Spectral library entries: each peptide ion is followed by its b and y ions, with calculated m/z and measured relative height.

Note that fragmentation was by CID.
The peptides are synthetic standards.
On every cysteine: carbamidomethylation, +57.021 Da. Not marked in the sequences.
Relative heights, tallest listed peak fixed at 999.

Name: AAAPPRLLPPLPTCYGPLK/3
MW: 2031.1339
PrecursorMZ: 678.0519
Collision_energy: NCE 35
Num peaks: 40
214.119 18 b3
260.197 21 y2
289.171 6 y5 2+
311.171 19 b4
339.208 10 b7 2+
357.250 49 y3
369.186 28 y6 2+
395.750 138 b8 2+
408.224 16 b5
414.271 53 y4
444.277 290 b9 2+
468.236 690 y8 2+
492.803 284 b10 2+
549.345 768 b11 2+
564.325 62 b6
573.305 37 y10 2+
577.334 85 y5
597.872 89 b12 2+
621.831 999 y11 2+
648.395 223 b13 2+
728.411 97 b14 2+
737.365 159 y6
790.493 920 b8
809.942 73 b15 2+
838.413 156 y7
838.453 156 b16 2+
861.492 34 y15 2+
886.979 159 b17 2+
887.546 94 b9
910.019 279 y16 2+
935.466 729 y8
943.521 113 b18 2+
945.537 208 y17 2+
981.056 33 y18 2+
984.599 28 b10
1048.550 39 y9
1097.683 341 b11
1145.602 82 y10
1242.655 75 y11
1295.783 2 b13

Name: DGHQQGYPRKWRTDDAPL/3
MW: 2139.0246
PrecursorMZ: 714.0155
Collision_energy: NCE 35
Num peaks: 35
229.155 188 y2
300.192 139 y3
310.115 142 b3
312.130 48 b6 2+
394.201 38 y7 2+
415.219 39 y4
438.173 189 b4
442.188 24 b8 2+
487.241 85 y8 2+
520.239 110 b9 2+
530.246 78 y5
551.288 35 y9 2+
566.232 313 b5
584.286 228 b10 2+
623.253 88 b6
629.339 165 y10 2+
677.865 485 y11 2+
755.377 34 b12 2+
759.397 136 y12 2+
786.317 173 b7
787.907 999 y13 2+
805.900 94 b13 2+
851.937 870 y14 2+
863.414 391 b14 2+
883.369 29 b8
915.966 897 y15 2+
920.927 844 b15 2+
956.446 862 b16 2+
973.474 45 y8
984.495 5 y16 2+
1004.972 40 b17 2+
1013.006 5 y17 2+
1039.470 32 b9
1101.569 80 y9
1167.565 66 b10

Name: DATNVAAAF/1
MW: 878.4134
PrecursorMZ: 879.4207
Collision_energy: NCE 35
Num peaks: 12
288.119 1 b3
308.160 1 y3
379.198 3 y4
402.162 6 b4
478.266 10 y5
501.230 92 b5
572.267 101 b6
592.309 8 y6
643.305 318 b7
693.357 11 y7
714.342 999 b8
764.394 1 y8

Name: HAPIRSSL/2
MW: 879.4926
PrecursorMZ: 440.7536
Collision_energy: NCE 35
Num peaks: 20
132.102 1 y1
209.103 536 b2
210.124 54 b4 2+
219.134 1 y2
288.174 10 b5 2+
288.179 10 y5 2+
306.156 2 b3
306.166 2 y3
331.690 6 b6 2+
336.706 17 y6 2+
372.224 22 y7 2+
375.206 24 b7 2+
419.240 7 b4
462.267 7 y4
575.341 11 b5
575.351 11 y5
662.373 1 b6
672.404 999 y6
743.441 128 y7
749.405 1 b7

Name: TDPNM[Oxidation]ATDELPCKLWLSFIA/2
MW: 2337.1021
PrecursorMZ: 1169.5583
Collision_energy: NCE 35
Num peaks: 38
428.178 26 b4
437.239 32 y4
550.324 43 y5
575.213 17 b5
646.250 126 b6
674.378 16 y11 2+
736.403 84 y6
738.900 22 y12 2+
745.319 17 b13 2+
747.298 69 b7
796.413 30 y13 2+
801.861 32 b14 2+
846.937 93 y14 2+
849.487 81 y7
862.325 94 b8
882.455 16 y15 2+
894.900 43 b15 2+
951.442 360 b16 2+
955.973 57 y16 2+
977.582 146 y8
991.367 235 b9
1012.995 61 y17 2+
1104.451 999 b10
1119.035 40 y19 2+
1137.613 308 y9
1234.665 678 y10
1347.749 105 y11
1361.535 79 b12
1476.792 80 y12
1489.630 50 b13
1591.819 50 y13
1602.714 195 b14
1692.867 23 y14
1763.904 19 y15
1788.793 153 b15
1901.877 99 b16
1910.939 8 y16
1988.909 15 b17

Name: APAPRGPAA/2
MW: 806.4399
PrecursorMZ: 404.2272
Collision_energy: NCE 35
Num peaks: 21
161.092 6 y2
169.097 225 b2
240.134 232 b3
247.148 4 b5 2+
258.145 15 y3
275.658 48 b6 2+
284.664 26 y6 2+
315.166 20 y4
320.182 288 y7 2+
324.185 314 b7 2+
337.187 12 b4
359.703 350 b8 2+
368.709 999 y8 2+
471.267 18 y5
493.288 10 b5
550.310 50 b6
568.320 591 y6
639.357 440 y7
647.362 3 b7
718.399 40 b8
736.410 37 y8

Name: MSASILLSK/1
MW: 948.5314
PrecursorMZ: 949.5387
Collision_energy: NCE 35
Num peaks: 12
290.117 10 b3
347.229 308 y3
377.149 63 b4
460.313 999 y4
490.233 139 b5
573.397 231 y5
603.317 556 b6
660.429 378 y6
716.401 305 b7
731.466 253 y7
803.433 225 b8
818.498 109 y8

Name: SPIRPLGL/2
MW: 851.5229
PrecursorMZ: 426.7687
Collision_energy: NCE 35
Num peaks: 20
132.102 50 y1
185.092 172 b2
189.123 171 y2
227.642 4 b4 2+
276.169 9 b5 2+
278.184 5 y5 2+
298.176 128 b3
302.207 11 y3
332.711 68 b6 2+
334.726 128 y6 2+
361.221 150 b7 2+
383.253 999 y7 2+
399.260 424 y4
454.277 435 b4
551.330 14 b5
555.361 563 y5
664.414 353 b6
668.445 628 y6
721.436 192 b7
765.498 27 y7

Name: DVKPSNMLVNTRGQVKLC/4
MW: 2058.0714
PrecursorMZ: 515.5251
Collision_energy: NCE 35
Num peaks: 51
172.102 1 b3 2+
179.048 67 y1
215.103 32 b2
260.152 2 y4 2+
264.145 1 b5 2+
287.497 5 y7 3+
292.133 23 y2
321.166 11 b6 2+
321.180 11 y8 3+
324.181 7 y5 2+
343.198 51 b3
352.692 5 y6 2+
359.194 15 y9 3+
386.687 141 b7 2+
392.217 193 y10 3+
420.228 11 y3
429.912 91 y11 3+
430.742 113 y7 2+
440.250 19 b4
452.575 24 b12 3+
473.592 80 y12 3+
481.266 115 y8 2+
492.763 221 b9 2+
514.268 1 b14 3+
519.296 7 y4
527.282 15 b5
547.291 11 b15 3+
549.784 23 b10 2+
572.968 25 y15 3+
587.822 999 y10 2+
600.308 36 b11 2+
615.666 176 y16 3+
641.325 162 b6
644.364 400 y11 2+
647.354 19 y5
648.689 22 y17 3+
678.359 9 b12 2+
704.376 10 y6
706.869 11 b13 2+
709.884 38 y12 2+
772.366 323 b7
810.421 2 y14 2+
820.433 11 b15 2+
858.948 2 y15 2+
860.477 3 y7
884.480 5 b16 2+
885.450 88 b8
922.995 1 y16 2+
961.525 2 y8
972.530 1 y17 2+
984.518 2 b9

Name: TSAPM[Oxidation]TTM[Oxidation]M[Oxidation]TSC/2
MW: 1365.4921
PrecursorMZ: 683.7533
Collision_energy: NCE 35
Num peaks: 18
260.124 85 b3
266.081 155 y2
357.177 4 b4
367.128 60 y3
504.212 476 b5
514.164 215 y4
605.260 225 b6
661.199 999 y5
706.308 461 b7
762.247 323 y6
853.343 200 b8
863.294 670 y7
1000.378 112 b9
1010.330 16 y8
1101.426 258 b10
1107.383 543 y9
1178.420 2 y10
1188.458 376 b11

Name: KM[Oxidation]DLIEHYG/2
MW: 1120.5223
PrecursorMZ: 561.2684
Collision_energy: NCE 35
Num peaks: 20
239.103 149 y2
253.106 15 y4 2+
276.138 24 b2
309.170 7 b5 2+
366.190 1 y6 2+
376.162 170 y3
391.165 46 b3
442.221 999 b7 2+
497.221 42 y8 2+
504.249 25 b4
505.204 137 y4
523.752 749 b8 2+
617.333 126 b5
618.288 111 y5
731.372 86 y6
746.375 289 b6
846.399 133 y7
883.434 351 b7
993.435 287 y8
1046.498 1 b8

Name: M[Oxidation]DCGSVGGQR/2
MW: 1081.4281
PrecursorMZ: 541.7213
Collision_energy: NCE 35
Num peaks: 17
175.119 271 y1
263.070 436 b2
303.178 69 y2
360.199 342 y3
410.690 192 y8 2+
417.220 965 y4
423.100 431 b3
468.204 56 y9 2+
480.122 322 b4
516.289 492 y5
567.154 121 b5
603.321 434 y6
660.342 641 y7
666.222 202 b6
723.244 63 b7
820.373 999 y8
908.324 218 b9